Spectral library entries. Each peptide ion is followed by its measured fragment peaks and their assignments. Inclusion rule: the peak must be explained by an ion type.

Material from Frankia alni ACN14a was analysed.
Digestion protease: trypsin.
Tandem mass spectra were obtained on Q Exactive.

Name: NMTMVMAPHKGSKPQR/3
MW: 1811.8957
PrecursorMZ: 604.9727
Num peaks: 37
175.120 198 y1
203.121 115 internal MV-CO
205.100 150 internal MT-CO
215.084 42 internal MT-H2O
218.096 814 a2
229.064 131 b2-NH3
231.117 202 internal MV
233.096 307 internal MT
235.119 234 internal PH
246.091 520 b2
266.161 41 internal HK
329.128 283 b3-H2O
332.163 198 internal TMV
347.137 271 b3
362.156 113 internal MVM
363.214 120 internal PHK
400.230 224 y3
400.737 88 y7²⁺
469.269 246 y8²⁺
508.789 44 y9-H2O²⁺
517.796 978 y9²⁺
528.327 55 y4
553.315 371 y10²⁺
615.353 36 y5
618.835 747 y11²⁺
668.370 769 y12²⁺
672.376 682 y6
733.890 672 y13²⁺
775.404 49 y14-H2O²⁺
784.414 999 y14²⁺
800.475 406 y7
849.927 42 y15²⁺
937.530 131 y8
1017.559 46 y9-NH3
1034.586 864 y9
1105.626 154 y10
1236.664 125 y11
Probability correct: 99%

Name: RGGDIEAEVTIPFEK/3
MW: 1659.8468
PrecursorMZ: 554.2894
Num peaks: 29
129.103 63 y1-H2O
173.092 58 internal EA-CO
183.113 69 internal VT-H2O
201.087 131 internal EA
201.123 88 internal VT
217.134 73 internal PF-CO
245.128 112 internal PF
258.145 91 y2-H2O
276.156 125 y2
350.176 38 b7²⁺
374.171 162 internal PFE
386.179 309 b4
423.225 74 y3
499.263 262 b5
502.267 48 y4-H2O
520.277 999 y4
600.309 94 a6
628.306 529 b6
633.362 111 y5
671.347 77 a7
699.343 321 b7
734.410 255 y6
800.392 117 a8
828.385 573 b8
833.479 147 y7
927.448 53 b9
944.516 59 y8-H2O
962.519 39 y8
1010.494 61 b10-H2O
Probability correct: 99%

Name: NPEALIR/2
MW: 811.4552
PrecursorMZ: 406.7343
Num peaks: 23
70.066 512 imm. P
84.045 43 imm. E-H2O
86.097 999 imm. L/I
87.056 65 a1
102.056 36 imm. E
112.087 55 imm. R-NH3
158.092 58 y1-NH3
175.119 402 y1
184.108 53 a2
195.076 125 b2-NH3
199.108 73 internal PE-CO
212.102 59 b2
227.102 67 internal PE
271.177 45 y2-NH3
288.203 271 y2
301.190 35 y5²⁺
324.121 36 b3-NH3
340.708 37 y6-H2O²⁺
349.713 299 y6²⁺
401.287 122 y3
472.326 305 y4
583.357 116 y5-H2O
601.367 155 y5
Probability correct: 99%

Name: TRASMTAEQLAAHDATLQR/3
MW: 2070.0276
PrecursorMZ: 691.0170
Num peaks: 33
175.119 382 y1
240.097 115 internal EQ-H2O
241.130 109 b2-NH3
258.108 117 internal EQ
415.696 113 b8-H2O²⁺
420.719 856 y7²⁺
424.700 305 b8²⁺
456.238 258 y8²⁺
488.729 324 b9²⁺
491.759 254 y9²⁺
517.312 174 y4
545.270 204 b10²⁺
547.262 114 b5
548.298 139 y10²⁺
588.347 732 y5
603.817 143 y11-NH3²⁺
648.312 255 b6
685.346 523 parent-NH3³⁺
703.373 999 y6
719.350 611 b7
742.349 236 b14²⁺
819.888 115 b16-NH3²⁺
820.391 127 b16-NH3²⁺ M+1
840.433 932 y7
848.394 670 b8
911.470 987 y8
976.453 953 b9
982.508 910 y9
1089.534 198 b10
1095.588 234 y10
1160.576 288 b11
1203.609 187 a12
1231.609 534 b12
Probability correct: 99%

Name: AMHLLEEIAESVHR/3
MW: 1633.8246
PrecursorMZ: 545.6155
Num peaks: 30
156.593 82 y2²⁺
157.133 49 internal IA-CO
158.093 74 y1-NH3
169.097 93 internal SV-H2O
173.092 106 internal AE-CO
175.119 689 y1
185.128 85 internal IA
187.107 75 internal SV
201.087 140 internal AE
223.156 78 internal HL-CO
249.643 81 y4²⁺
251.152 152 internal HL
305.159 160 y5-H2O²⁺
312.177 167 y2
316.150 131 internal ESV
340.144 319 b3
349.683 123 y6²⁺
411.247 140 y3
453.227 312 b4
498.278 668 y4
566.314 218 b5
609.310 97 y5-H2O
627.321 637 y5
680.353 86 y6-H2O
695.352 308 b6
698.358 999 y6
716.883 92 y12²⁺
811.450 111 y7
824.397 724 b7
937.488 143 b8
Probability correct: 99%